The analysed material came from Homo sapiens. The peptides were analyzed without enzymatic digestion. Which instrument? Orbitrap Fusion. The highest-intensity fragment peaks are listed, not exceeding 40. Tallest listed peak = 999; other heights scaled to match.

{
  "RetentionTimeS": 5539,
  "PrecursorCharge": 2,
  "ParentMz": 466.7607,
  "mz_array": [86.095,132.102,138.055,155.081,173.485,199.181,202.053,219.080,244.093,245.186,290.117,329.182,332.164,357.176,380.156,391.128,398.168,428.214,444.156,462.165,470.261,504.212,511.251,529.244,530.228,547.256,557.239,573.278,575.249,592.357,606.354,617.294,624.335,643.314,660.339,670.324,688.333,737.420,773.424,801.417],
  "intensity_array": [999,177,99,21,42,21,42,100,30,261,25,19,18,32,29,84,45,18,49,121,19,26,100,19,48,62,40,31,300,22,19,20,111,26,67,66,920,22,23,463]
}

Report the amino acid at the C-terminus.
Leucine or isoleucine, i.e. L/I.

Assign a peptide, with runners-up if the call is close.
AM[Oxidation]AGDIILL 0.95

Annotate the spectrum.
imm L/I 86.095 | b7 688.333 | b8 801.417 | b6 575.249 | y2 245.186 | y1 132.102 | b5 462.165 | b7-CH4SO 624.335 | b2 219.080 | b6-CH4SO 511.251 | internal M[Oxidation]AGD 391.128 | a7 660.339 | b7-H2O 670.324 | a6 547.256 | b5-H2O 444.156 | b5-CH4SO 398.168 | b6-H2O 557.239 | internal AGDI 357.176 | internal AGD 244.093 | b3 290.117 | a8 773.424 | b8-CH4SO 737.420 | b2-CH4SO 155.081

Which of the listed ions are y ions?
y1 and y2.

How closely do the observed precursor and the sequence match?
The theoretical m/z is 466.7597, which gives an error of +2.1 ppm.

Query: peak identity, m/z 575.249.
Identity of m/z 575.249: b6 - the first 6 residues (AMAGDI), charge 1+.

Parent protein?
Symplekin (SYMPK, Q92797), residues 163 to 171.